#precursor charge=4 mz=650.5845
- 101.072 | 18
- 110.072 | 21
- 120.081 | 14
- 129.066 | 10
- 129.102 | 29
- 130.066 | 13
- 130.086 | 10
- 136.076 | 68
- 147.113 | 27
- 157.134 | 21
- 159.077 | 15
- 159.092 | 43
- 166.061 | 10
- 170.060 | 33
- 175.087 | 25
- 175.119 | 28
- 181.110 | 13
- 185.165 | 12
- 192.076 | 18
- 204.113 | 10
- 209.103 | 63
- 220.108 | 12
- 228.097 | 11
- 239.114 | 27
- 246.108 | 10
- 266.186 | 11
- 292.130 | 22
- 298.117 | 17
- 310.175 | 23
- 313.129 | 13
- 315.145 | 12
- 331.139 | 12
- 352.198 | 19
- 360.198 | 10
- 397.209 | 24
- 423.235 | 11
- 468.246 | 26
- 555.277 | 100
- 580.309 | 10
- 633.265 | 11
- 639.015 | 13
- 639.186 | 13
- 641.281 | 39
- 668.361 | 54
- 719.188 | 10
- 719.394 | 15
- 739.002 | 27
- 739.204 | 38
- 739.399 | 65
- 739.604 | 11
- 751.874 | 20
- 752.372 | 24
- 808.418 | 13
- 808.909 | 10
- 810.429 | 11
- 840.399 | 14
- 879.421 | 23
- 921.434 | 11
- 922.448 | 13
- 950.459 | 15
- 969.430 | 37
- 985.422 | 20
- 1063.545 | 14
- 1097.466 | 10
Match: GAYQNNEIKHIYAISSAALSASYK
Assignment confidence: very strong, 99%
Mods: none
Formula: C116H179N31O37
Error: +0.4 ppm
Cleavages seen: 12 of 23
From protein: Apolipoprotein B-100 (APOB, P04114)
Protein positions: 1829-1852
Species: Homo sapiens
Neutral mass: 2598.309 Da
Fragment assignments: 101.072 a2, 110.072 imm(H), 129.066 b2, 129.102 y1-H2O, 130.086 y1-NH3, 136.076 imm(Y), 147.113 y1, 228.097 int. SSA-H2O, 246.108 int. SSA, 292.130 b3, 310.175 y2, 397.209 y3, 468.246 y4, 555.277 y5, 668.361 y6, 739.399 y7, 751.874 b13²⁺, 752.372 b13²⁺+i, 808.418 b14²⁺, 810.429 y8, 922.448 b17-NH3²⁺

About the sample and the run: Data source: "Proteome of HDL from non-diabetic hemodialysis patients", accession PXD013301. The specimen is from Homo sapiens. Recorded for this sample: material: HDL from plasma; clinical group: hemodialysis, non-diabetic. Digestion was done with trypsin. Instrument | Q Exactive.